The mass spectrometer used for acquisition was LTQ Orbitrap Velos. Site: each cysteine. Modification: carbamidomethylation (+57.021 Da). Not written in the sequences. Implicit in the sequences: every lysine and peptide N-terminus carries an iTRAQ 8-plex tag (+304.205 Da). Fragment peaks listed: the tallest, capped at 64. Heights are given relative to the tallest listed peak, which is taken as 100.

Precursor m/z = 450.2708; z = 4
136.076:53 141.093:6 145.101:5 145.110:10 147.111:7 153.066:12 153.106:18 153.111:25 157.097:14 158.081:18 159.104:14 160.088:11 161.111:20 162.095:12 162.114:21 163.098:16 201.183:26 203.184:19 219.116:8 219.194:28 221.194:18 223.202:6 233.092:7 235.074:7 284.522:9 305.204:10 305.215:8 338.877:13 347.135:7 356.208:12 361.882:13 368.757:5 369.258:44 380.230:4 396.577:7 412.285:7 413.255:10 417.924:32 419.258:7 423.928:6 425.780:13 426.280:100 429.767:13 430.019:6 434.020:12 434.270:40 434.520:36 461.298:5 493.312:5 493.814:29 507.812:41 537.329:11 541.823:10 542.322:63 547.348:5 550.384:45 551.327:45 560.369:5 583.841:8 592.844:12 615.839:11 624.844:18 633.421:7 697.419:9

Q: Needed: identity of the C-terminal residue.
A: It is lysine (K).

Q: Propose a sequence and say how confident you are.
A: KNYSM(+15.99)VK (prob. 99%)

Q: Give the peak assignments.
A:
m/z 136.076: Imm-Y
m/z 305.215: whole tag
m/z 369.258: b1++
m/z 426.280: b2++
m/z 434.270: parent-CH4SO++++
m/z 434.520: parent-CH4SO++++ isotope
m/z 507.812: b3++
m/z 542.322: b4-H2O++
m/z 550.384: y2
m/z 551.327: b4++
m/z 615.839: b5-H2O++
m/z 624.844: b5++
m/z 633.421: y3-CH4SO
m/z 697.419: y3

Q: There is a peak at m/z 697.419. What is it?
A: That peak, m/z 697.419, is y3: the last 3 residues (MVK), charge 1+.

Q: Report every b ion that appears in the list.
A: b1, b2, b3, b4 and b5.

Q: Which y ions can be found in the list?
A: y2 and y3.

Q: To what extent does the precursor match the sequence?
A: Theoretical m/z 450.2719; mass error -2.5 ppm.